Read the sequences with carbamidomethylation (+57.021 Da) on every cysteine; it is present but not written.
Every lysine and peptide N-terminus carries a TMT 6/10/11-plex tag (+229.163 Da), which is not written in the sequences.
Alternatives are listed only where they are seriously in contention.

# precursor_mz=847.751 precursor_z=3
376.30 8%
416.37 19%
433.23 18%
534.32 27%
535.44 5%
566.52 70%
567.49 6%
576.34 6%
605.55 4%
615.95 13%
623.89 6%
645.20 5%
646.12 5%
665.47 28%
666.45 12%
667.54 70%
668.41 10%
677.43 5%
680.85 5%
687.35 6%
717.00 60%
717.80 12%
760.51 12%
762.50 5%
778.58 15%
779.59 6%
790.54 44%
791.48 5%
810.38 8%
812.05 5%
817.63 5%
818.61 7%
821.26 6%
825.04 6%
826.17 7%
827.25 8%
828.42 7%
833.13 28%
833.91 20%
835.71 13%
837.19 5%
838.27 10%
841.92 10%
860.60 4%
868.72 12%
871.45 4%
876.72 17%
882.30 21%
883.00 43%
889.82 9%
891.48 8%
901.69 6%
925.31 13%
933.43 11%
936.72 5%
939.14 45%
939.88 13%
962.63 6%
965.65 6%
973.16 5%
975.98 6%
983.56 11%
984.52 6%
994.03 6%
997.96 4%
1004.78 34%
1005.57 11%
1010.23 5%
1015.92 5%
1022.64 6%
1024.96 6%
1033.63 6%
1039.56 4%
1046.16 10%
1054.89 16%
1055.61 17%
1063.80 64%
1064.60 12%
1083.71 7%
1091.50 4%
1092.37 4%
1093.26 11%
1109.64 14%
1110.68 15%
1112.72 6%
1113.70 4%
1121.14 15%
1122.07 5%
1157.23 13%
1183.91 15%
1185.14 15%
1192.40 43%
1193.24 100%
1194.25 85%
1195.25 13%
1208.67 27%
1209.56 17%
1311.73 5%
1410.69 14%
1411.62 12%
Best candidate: unidentified

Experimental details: The biological source of the sample is Homo sapiens. Digested with trypsin. The mass spectrometer used was Orbitrap Fusion Lumos, with CID as the fragmentation method. Fragment m/z values are accurate only to about 0.5.